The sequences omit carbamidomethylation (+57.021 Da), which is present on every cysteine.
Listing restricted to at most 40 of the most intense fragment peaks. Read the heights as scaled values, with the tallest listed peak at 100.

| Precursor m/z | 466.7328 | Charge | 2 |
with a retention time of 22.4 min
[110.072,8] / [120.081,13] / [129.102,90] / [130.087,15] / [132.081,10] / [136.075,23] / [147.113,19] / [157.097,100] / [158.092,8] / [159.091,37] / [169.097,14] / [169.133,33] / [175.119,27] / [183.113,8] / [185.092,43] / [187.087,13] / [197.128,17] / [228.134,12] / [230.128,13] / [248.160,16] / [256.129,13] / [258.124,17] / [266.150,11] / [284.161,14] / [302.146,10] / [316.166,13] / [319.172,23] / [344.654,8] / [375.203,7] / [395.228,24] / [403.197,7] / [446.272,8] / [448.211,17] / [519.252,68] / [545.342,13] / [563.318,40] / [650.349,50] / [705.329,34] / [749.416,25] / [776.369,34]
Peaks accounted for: 175.119: y1 +R, 319.172: y3 +GS, 448.211: y4 +E, 519.252: y5 +A, 705.329: y6 +W, 776.369: y7 +A, 157.097: b2 +GV, 228.134: b3 +A, 158.092: y1-NH3, 302.146: y3-NH3, 344.654: y6-NH3++, 129.102: a2, 230.128: AW-CO internal, 258.124: AW internal, 159.091: W immonium
Proposed sequence: GVAWAEGSR
Match confidence: 99%
Theoretical neutral mass: 931.4512 Da
Error: -0.1 ppm
Share of listed intensity explained: 52%
Neutral mass: 931.451 Da
Stretches of unproven order: G1-V2, G7-S8

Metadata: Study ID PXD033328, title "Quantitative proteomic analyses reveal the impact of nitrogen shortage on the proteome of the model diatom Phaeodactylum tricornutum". Organism(s): Phaeodactylum tricornutum. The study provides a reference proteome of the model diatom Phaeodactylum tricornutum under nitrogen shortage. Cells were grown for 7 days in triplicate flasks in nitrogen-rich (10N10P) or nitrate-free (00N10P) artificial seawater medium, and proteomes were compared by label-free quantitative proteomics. Experimental condition: strain: Pt1 CCMP2561; material: cells; time: 7 days. The proteins had been digested by trypsin. Mass spectrometer: Q Exactive HF. Fragmentation method: HCD.